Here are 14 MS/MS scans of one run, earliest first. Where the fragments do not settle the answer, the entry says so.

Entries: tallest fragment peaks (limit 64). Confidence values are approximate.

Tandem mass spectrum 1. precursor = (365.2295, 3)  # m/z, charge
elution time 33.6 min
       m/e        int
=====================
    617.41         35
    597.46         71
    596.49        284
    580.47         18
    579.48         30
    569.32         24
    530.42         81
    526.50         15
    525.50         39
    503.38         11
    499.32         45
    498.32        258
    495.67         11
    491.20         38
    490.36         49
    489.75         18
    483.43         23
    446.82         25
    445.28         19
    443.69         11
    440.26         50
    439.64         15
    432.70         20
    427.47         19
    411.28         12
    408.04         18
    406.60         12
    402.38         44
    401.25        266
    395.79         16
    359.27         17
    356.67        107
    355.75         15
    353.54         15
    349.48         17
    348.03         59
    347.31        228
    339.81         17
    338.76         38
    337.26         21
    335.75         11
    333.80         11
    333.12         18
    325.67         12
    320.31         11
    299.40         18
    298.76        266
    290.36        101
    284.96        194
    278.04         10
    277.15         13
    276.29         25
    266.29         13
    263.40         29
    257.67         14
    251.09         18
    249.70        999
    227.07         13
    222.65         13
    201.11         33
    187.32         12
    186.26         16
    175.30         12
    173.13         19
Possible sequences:
1. IK[Carbamidomethyl]IIAPPER	about even, 40%
2. [Carbamidomethyl]-IKIIAPPER	less likely, 35%
The peaks do not settle the modification site.
Observed mass: 1092.667 Da
What each peak is for the first candidate: 401.25 -> y3+, 201.11 -> y3++, 498.32 -> y4+, 249.70 -> y4++, 569.32 -> y5+, 284.96 -> y5++, 525.50 -> b4+, 263.40 -> b4++, 596.49 -> b5+, 298.76 -> b5++, 347.31 -> b6++, 579.48 -> b5-NH3+, 402.38 -> y3+ M+1, 499.32 -> y4+ M+1, 526.50 -> b4+ M+1, 597.46 -> b5+ M+1

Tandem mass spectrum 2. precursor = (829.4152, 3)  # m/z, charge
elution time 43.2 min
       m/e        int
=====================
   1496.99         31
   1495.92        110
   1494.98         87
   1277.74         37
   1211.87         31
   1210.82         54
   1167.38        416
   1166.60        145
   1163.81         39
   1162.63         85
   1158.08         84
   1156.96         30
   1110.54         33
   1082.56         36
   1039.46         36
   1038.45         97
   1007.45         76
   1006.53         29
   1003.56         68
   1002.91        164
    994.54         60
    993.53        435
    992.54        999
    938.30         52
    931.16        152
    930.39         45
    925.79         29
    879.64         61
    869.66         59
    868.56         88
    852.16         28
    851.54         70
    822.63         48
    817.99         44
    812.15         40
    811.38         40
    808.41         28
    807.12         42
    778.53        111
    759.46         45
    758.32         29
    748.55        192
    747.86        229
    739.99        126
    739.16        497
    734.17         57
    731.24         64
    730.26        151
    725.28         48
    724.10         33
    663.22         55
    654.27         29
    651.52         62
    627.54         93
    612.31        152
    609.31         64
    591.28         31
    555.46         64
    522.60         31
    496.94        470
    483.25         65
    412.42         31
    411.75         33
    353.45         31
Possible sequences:
1. GPP[Oxidation]GSAGSP[Oxidation]GKDGLNGLP[Oxidation]GPIGPP[Oxidation]GP[Oxidation]R	less likely, 35%
2. GPP[Oxidation]GSAGSP[Oxidation]GKDGLNGLP[Oxidation]GPIGP[Oxidation]P[Oxidation]GPR	less likely, 35%
The peaks do not settle the modification site.
Observed mass: 2485.224 Da
What each peak is for the first candidate: 555.46 -> y5+, 612.31 -> y6+, 725.28 -> y7+, 411.75 -> y8++, 992.54 -> y10+, 496.94 -> y10++, 1162.63 -> y12+, 724.10 -> y15++, 1002.91 -> y21++, 1038.45 -> y22++, 1166.60 -> y25++, 483.25 -> b6+, 747.86 -> b17++, 609.31 -> b8-H2O+, 739.16 -> b17-H2O++, 993.53 -> y10+ M+1, 1163.81 -> y12+ M+1

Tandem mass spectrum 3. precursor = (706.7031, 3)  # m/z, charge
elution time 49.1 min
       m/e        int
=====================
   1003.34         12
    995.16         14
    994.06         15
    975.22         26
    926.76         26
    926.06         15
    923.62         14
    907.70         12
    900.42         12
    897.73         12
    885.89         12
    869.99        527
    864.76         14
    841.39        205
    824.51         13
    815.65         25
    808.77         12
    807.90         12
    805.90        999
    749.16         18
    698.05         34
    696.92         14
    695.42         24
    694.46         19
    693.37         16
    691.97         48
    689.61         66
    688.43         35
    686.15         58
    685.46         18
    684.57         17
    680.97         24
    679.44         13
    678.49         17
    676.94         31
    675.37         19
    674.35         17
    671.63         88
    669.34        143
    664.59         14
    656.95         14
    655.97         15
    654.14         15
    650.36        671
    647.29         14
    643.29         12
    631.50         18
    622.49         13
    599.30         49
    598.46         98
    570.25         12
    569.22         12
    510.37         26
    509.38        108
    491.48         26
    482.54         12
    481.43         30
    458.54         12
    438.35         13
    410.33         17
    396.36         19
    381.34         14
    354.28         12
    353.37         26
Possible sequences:
1. LGPLGAP[Oxidation]GEDGRP[Oxidation]GPP[Oxidation]GSIGIR	more likely than not, 65%
Observed mass: 2117.087 Da
What each peak is: 598.46 -> y12++, 805.90 -> y16++, 841.39 -> y17++, 650.36 -> y20+++, 669.34 -> y21+++, 509.38 -> b6+, 510.37 -> b6+ M+1

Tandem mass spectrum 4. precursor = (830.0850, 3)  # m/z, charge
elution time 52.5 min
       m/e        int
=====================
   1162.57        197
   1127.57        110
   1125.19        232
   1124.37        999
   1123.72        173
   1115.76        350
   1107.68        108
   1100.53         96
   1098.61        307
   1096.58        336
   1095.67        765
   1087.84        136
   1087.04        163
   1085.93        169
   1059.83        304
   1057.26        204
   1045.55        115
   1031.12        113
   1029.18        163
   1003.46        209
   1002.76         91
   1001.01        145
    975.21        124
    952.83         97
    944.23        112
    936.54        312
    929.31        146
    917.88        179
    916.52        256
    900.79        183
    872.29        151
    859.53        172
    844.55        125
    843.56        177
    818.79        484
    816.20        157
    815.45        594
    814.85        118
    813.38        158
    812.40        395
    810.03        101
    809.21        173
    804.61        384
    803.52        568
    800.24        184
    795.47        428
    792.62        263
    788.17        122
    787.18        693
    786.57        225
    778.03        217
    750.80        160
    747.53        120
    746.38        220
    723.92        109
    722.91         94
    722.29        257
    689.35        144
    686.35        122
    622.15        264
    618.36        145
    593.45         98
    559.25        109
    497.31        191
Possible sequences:
1. [Carbamidomethyl]-IKELTERAEDEEEINAELTAK	less likely, 20%
2. IK[Carbamidomethyl]ELTERAEDEEEINAELTAK	less likely, 15%
3. IKELTERAEDEEEINAE[Carbamidomethyl]LTAK	less likely, 15%
4. IKELTERAEDEEEINAELTAK[Carbamidomethyl]	less likely, 5%
The peaks do not settle the modification site.
Observed mass: 2487.233 Da
What each peak is for the first candidate: 746.38 -> y7+, 559.25 -> y10++, 1031.12 -> y18++, 1095.67 -> y19++, 1127.57 -> b9+, 622.15 -> b10++, 750.80 -> b12++, 815.45 -> b13++, 1029.18 -> b17++, 859.53 -> y8+ or y15++, 747.53 -> y7+ M+1

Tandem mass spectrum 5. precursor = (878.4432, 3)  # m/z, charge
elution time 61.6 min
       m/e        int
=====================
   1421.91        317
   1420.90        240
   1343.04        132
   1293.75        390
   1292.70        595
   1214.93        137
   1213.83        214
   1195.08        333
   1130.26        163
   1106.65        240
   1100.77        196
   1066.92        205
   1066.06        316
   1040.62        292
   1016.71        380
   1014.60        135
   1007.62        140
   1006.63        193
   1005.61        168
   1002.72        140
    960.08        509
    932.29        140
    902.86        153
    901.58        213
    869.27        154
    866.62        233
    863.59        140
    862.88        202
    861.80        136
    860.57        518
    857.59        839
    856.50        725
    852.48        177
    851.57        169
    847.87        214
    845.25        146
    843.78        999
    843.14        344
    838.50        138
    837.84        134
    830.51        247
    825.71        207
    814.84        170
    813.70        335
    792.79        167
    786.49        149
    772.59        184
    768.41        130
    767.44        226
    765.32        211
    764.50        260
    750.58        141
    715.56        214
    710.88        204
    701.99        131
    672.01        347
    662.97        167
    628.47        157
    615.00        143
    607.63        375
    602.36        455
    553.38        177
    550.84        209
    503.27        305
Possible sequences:
1. [Carbamidomethyl]-KKLETDISQIQGEM[Oxidation]EDIVQEAR	less likely, 25%
2. KK[Carbamidomethyl]LETDISQIQGEM[Oxidation]EDIVQEAR	less likely, 20%
3. K[Carbamidomethyl]KLETDISQIQGEM[Oxidation]EDIVQEAR	less likely, 15%
4. KKLE[Carbamidomethyl]TDISQIQGEM[Oxidation]EDIVQEAR	less likely, 5%
The peaks do not settle the modification site.
Observed mass: 2632.308 Da
What each peak is for the first candidate: 503.27 -> y4+, 602.36 -> y5+, 715.56 -> y6+, 830.51 -> y7+, 1106.65 -> y9+, 1292.70 -> y11+, 710.88 -> y12++, 767.44 -> y13++, 772.59 -> b6+, 1100.77 -> b9+, 550.84 -> b9++, 1213.83 -> b10+, 607.63 -> b10++, 764.50 -> b13++, 902.86 -> b15++, 960.08 -> b16++, 1016.71 -> b17++, 1066.06 -> b18++, 1130.26 -> b19++, 1214.93 -> b10+ M+1, 1293.75 -> y11+ M+1

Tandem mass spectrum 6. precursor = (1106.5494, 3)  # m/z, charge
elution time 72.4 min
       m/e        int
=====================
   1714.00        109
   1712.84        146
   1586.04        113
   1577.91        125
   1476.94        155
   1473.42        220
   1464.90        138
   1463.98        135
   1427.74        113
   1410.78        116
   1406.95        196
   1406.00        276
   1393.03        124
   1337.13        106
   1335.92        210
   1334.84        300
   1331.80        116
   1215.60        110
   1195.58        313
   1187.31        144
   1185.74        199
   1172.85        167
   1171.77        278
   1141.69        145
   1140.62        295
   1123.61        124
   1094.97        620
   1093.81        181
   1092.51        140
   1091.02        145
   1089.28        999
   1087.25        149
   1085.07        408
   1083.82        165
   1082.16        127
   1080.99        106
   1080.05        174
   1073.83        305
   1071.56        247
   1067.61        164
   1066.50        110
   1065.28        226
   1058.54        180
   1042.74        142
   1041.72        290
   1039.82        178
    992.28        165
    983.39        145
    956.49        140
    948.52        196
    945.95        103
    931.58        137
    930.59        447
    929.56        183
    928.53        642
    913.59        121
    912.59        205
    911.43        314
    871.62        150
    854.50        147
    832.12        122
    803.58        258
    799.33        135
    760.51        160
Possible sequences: none found
Observed mass: 3316.626 Da

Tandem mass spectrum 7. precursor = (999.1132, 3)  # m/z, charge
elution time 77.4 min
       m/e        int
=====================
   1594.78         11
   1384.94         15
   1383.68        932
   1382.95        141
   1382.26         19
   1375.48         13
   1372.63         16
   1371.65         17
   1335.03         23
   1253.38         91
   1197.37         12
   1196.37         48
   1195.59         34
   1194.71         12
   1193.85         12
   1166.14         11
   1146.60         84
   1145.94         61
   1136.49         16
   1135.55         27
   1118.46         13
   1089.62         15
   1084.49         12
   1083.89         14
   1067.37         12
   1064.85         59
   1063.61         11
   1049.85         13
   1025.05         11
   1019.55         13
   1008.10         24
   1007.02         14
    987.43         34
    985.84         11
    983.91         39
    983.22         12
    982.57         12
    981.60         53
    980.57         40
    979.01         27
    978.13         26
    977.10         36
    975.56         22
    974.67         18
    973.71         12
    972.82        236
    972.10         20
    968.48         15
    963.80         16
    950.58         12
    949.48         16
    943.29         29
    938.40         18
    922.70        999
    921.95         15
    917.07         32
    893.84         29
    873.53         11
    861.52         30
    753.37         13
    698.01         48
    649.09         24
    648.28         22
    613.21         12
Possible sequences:
1. TQPYDVYDQVEFDVPIGSRGDC[Carbamidomethyl]YDR as its M+1 isotope	highly likely, 85%
Monoisotopic mass: 2993.3138 Da; Bond coverage: 9 of 24; Observed mass: 2994.318 Da (M+1 peak); Order not shown by the fragments: T1-Q2, P3-Y4, D8-Q9, V10-D13, P15-G17, S18-R25
What each peak is: 648.28 -> y11++, 698.01 -> y12++, 943.29 -> y16++, 1064.85 -> y18++, 1145.94 -> y19++, 1195.59 -> y20++, 1253.38 -> y21++, 1382.95 -> y23++, 922.70 -> y23+++, 983.91 -> b17++

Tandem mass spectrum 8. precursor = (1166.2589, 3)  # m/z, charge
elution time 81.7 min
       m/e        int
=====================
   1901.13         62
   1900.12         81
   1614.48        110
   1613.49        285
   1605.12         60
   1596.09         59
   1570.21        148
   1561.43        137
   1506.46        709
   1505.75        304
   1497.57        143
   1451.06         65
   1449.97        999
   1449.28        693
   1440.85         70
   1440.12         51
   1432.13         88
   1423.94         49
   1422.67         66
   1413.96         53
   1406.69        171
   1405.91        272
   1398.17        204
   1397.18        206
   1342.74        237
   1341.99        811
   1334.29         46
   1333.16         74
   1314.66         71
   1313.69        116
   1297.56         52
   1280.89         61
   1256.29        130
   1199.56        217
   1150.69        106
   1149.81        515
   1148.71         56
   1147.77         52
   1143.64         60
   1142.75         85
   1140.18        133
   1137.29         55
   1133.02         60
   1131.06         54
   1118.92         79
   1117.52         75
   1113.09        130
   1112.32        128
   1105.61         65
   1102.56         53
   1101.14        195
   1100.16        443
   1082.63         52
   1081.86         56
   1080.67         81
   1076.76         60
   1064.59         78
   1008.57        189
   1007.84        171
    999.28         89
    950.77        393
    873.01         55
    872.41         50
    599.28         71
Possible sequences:
1. AAQSQLSQGDLVVAIDGVN[Deamidated]TDTMTHLEAQNKIK	about even, 45%
2. AAQSQLSQGDLVVAIDGVNTDTMTHLEAQN[Deamidated]KIK	less likely, 30%
3. AAQSQLSQGDLVVAIDGVNTDTMTHLEAQ[Deamidated]NKIK	less likely, 10%
4. AAQSQLSQGDLVVAIDGVNTDTMTHLEAQNKIK as its M+1 isotope	less likely, 5%
Observed mass: 3495.755 Da
What each peak is for the first candidate: 1080.67 -> y9+, 1413.96 -> y12+, 873.01 -> y15++, 950.77 -> y17++, 1008.57 -> y18++, 1100.16 -> y20++, 1199.56 -> y22++, 1256.29 -> y23++, 1313.69 -> y24++, 1341.99 -> y25++, 1449.97 -> y27++, 1506.46 -> y28++, 1570.21 -> y29++, 1142.75 -> y32+++, 599.28 -> b6+, 1297.56 -> b13+, 1333.16 -> y25-H2O++, 1397.18 -> y26-H2O++, 1440.85 -> y27-H2O++, 1561.43 -> y29-H2O++, 1149.81 -> b23-H2O++ or y21++, 1081.86 -> y9+ M+1

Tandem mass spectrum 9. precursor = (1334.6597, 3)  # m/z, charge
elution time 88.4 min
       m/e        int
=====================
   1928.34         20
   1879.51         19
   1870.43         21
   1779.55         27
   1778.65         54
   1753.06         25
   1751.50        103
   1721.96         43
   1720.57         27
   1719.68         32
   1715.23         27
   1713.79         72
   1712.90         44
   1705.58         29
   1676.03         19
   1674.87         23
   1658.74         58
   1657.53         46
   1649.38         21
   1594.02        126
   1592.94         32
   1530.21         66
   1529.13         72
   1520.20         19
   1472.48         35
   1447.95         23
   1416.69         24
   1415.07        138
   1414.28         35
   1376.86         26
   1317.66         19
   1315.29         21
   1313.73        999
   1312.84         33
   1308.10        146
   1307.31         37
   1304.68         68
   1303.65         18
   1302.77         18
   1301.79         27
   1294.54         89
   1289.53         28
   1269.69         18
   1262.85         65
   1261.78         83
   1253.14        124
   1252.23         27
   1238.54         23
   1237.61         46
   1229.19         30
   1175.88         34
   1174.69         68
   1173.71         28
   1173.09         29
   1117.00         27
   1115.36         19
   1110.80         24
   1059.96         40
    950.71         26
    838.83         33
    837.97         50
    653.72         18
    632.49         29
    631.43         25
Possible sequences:
1. M[Oxidation]VSLLQEKNDLQLQVQAEQDNLADAEERC[Carbamidomethyl]DQLIK as its M+1 isotope	less likely, 30%
2. M[Oxidation]VSLLQEKNDLQ[Deamidated]LQVQAEQDNLADAEERC[Carbamidomethyl]DQLIK	less likely, 20%
3. M[Oxidation]VSLLQEKN[Deamidated]DLQLQVQAEQDNLADAEERC[Carbamidomethyl]DQLIK	less likely, 10%
4. M[Oxidation]VSLLQEKNDLQLQ[Deamidated]VQAEQDNLADAEERC[Carbamidomethyl]DQLIK	less likely, 10%
Observed mass: 4000.957 Da (M+1 peak)
What each peak is for the first candidate: 1261.78 -> y10+, 1376.86 -> y11+, 1447.95 -> y12+, 1674.87 -> y14+, 1592.94 -> y27++, 1657.53 -> y28++, 1174.69 -> b10+, 1175.88 -> b10+ M+1, 1262.85 -> y10+ M+1, 1676.03 -> y14+ M+1

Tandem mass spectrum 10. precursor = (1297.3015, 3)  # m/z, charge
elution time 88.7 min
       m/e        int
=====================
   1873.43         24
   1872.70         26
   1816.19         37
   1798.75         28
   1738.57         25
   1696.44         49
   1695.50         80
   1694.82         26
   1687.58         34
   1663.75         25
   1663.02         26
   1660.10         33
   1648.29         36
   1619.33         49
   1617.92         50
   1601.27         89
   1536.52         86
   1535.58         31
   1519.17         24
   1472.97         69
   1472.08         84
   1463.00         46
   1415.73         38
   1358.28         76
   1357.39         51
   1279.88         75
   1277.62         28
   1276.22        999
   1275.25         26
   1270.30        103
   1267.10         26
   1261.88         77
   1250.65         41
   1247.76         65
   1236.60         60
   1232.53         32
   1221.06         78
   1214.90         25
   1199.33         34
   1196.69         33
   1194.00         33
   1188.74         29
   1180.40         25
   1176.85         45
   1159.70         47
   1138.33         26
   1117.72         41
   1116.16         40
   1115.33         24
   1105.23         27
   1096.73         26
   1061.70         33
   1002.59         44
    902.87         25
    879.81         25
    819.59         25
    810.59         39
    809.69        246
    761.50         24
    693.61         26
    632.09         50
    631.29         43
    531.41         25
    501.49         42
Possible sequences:
1. MVALM[Oxidation]QEKNDLQLQVQAEADGLADAEERC[Carbamidomethyl]DQLIK as its M+1 isotope	about even, 45%
2. M[Oxidation]VALMQEKNDLQLQVQAEADGLADAEERC[Carbamidomethyl]DQLIK as its M+1 isotope	less likely, 30%
3. MVALM[Oxidation]QEKN[Deamidated]DLQLQVQAEADGLADAEERC[Carbamidomethyl]DQLIK	less likely, 5%
Observed mass: 3888.883 Da (M+1 peak)
What each peak is for the first candidate: 501.49 -> y4+, 1261.88 -> y10+, 1617.92 -> y14+, 809.69 -> y14++, 1002.59 -> y18++, 1116.16 -> y20++, 1180.40 -> y21++, 1357.39 -> y24++, 1472.08 -> y26++, 819.59 -> b7+, 1176.85 -> b10+, 879.81 -> b15++, 1159.70 -> b10-NH3+

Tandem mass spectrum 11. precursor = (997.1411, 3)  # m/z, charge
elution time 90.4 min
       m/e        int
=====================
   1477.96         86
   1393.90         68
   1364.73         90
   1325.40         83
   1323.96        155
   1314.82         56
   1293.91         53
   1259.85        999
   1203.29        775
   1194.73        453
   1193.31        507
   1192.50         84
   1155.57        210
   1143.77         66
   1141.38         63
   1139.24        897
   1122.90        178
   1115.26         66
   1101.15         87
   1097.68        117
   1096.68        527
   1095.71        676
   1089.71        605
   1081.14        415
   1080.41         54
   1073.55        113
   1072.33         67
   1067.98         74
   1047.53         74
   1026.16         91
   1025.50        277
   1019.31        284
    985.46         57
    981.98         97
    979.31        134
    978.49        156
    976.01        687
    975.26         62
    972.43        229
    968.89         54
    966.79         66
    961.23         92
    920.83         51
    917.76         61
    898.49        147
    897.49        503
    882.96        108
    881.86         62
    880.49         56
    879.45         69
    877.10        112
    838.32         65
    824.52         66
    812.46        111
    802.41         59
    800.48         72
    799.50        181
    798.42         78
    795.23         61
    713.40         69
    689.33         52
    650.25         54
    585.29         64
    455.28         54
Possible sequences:
1. N[Deamidated]DLQLQVQSEADSLADAEERC[Carbamidomethyl]DQLIK	about even, 40%
2. NDLQ[Deamidated]LQVQSEADSLADAEERC[Carbamidomethyl]DQLIK	less likely, 35%
3. NDLQLQ[Deamidated]VQSEADSLADAEERC[Carbamidomethyl]DQLIK	less likely, 5%
The peaks do not settle the modification site.
Observed mass: 2988.401 Da
What each peak is for the first candidate: 824.52 -> y14++, 881.86 -> y15++, 917.76 -> y16++, 981.98 -> y17++, 1025.50 -> y18++, 1089.71 -> y19++, 1139.24 -> y20++, 1203.29 -> y21++, 1259.85 -> y22++, 1323.96 -> y23++, 882.96 -> y23+++, 585.29 -> b5+, 713.40 -> b6+, 812.46 -> b7+, 455.28 -> b4-NH3+, 798.42 -> b15-H2O++

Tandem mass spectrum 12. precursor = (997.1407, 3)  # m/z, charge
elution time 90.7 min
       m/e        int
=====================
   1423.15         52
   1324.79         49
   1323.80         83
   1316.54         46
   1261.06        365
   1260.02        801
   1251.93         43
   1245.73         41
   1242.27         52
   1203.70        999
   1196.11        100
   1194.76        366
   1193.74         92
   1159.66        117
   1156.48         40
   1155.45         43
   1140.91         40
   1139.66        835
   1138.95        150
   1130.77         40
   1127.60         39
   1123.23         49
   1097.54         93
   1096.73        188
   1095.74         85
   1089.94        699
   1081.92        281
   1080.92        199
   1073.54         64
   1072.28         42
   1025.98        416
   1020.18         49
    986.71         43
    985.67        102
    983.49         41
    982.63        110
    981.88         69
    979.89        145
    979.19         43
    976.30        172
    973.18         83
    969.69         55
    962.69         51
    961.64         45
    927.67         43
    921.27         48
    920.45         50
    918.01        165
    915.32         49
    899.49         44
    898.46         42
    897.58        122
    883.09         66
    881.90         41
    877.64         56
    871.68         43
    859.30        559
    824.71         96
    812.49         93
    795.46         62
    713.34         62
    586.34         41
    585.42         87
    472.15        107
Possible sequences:
1. NDLQLQVQSEADSLADAEERC[Carbamidomethyl]DQ[Deamidated]LIK	about even, 45%
2. NDLQLQ[Deamidated]VQSEADSLADAEERC[Carbamidomethyl]DQLIK	less likely, 15%
3. N[Deamidated]DLQLQVQSEADSLADAEERC[Carbamidomethyl]DQLIK	less likely, 10%
The peaks do not settle the modification site.
Observed mass: 2988.400 Da
What each peak is for the first candidate: 824.71 -> y14++, 918.01 -> y16++, 982.63 -> y17++, 1025.98 -> y18++, 1089.94 -> y19++, 1139.66 -> y20++, 1203.70 -> y21++, 1260.02 -> y22++, 1155.45 -> b10+, 1080.92 -> y19-H2O++, 1194.76 -> y21-H2O++

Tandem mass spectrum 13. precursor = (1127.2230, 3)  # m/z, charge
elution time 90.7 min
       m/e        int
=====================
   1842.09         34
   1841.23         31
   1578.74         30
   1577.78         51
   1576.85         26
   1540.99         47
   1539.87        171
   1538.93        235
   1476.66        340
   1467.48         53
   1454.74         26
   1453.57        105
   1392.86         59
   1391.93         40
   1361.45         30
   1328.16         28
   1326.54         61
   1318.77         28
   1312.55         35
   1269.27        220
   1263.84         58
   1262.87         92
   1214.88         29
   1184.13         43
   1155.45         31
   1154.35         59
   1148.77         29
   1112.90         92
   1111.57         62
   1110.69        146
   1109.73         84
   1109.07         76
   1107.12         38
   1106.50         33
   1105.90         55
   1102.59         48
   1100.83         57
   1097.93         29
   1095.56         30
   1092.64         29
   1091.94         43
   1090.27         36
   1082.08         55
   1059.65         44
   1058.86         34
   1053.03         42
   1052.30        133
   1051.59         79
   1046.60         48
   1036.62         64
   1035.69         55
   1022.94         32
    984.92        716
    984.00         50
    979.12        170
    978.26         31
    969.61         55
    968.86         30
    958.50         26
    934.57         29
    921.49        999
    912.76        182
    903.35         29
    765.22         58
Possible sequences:
1. ILSDPSDDTKGFFDPNTHEN[Deamidated]LTYLQLLER	more likely than not, 65%
2. ILSDPSDDTKGFFDPN[Deamidated]THENLTYLQLLER	less likely, 20%
The peaks do not settle the modification site.
Observed mass: 3378.647 Da
What each peak is for the first candidate: 934.57 -> y7+, 1035.69 -> y8+, 1148.77 -> y9+, 1392.86 -> y11+, 921.49 -> y15++, 979.12 -> y16++, 1269.27 -> y21++, 1476.66 -> y25++, 984.92 -> y25+++, 912.76 -> y15-H2O++, 1052.30 -> y27+++ or y17++, 1538.93 -> b27++ or b14+

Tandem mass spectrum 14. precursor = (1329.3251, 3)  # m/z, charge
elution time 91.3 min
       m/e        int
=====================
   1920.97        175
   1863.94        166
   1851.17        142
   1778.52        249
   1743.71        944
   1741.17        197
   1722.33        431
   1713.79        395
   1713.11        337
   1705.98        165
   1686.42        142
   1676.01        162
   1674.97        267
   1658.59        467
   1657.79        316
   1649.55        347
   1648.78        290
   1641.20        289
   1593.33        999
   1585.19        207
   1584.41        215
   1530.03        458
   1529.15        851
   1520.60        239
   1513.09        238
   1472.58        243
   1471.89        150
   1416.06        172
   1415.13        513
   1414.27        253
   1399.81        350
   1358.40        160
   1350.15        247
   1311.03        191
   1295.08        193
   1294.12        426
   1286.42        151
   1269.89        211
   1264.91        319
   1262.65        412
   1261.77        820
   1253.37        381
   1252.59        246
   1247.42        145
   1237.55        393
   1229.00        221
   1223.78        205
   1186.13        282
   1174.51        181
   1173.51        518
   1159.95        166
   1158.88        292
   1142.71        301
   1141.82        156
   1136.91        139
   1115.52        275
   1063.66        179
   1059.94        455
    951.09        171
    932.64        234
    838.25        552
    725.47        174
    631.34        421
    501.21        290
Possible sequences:
1. MVSLLQEKNDLQLQVQAEQDN[Deamidated]LADAEERC[Carbamidomethyl]DQLIK	about even, 45%
2. MVSLLQEKNDLQLQVQAEQ[Deamidated]DNLADAEERC[Carbamidomethyl]DQLIK	less likely, 25%
3. MVSLLQEKNDLQLQVQ[Deamidated]AEQDNLADAEERC[Carbamidomethyl]DQLIK	less likely, 5%
The peaks do not settle the modification site.
Observed mass: 3984.953 Da
What each peak is for the first candidate: 501.21 -> y4+, 932.64 -> y7+, 1261.77 -> y10+, 631.34 -> y10++, 1059.94 -> y18++, 1173.51 -> y20++, 1237.55 -> y21++, 1294.12 -> y22++, 1358.40 -> y23++, 1415.13 -> y24++, 1472.58 -> y25++, 1529.15 -> y26++, 1593.33 -> y27++, 1657.79 -> y28++, 1778.52 -> y30++, 1186.13 -> y30+++, 1223.78 -> y31+++, 1158.88 -> b10+, 1399.81 -> b12+, 1513.09 -> b13+, 1641.20 -> b14+, 1743.71 -> b30++, 1863.94 -> b32++, 1584.41 -> y27-H2O++, 1851.17 -> b16-NH3+, 1159.95 -> b10+ M+1, 1262.65 -> y10+ M+1

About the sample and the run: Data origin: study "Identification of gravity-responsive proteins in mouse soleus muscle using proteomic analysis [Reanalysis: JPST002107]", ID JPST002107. Sample from Mus musculus. Proteins were digested with trypsin. How were the spectra acquired? On LTQ Orbitrap Elite, using CID. The fragment scans are low resolution (about ±0.5 m/z).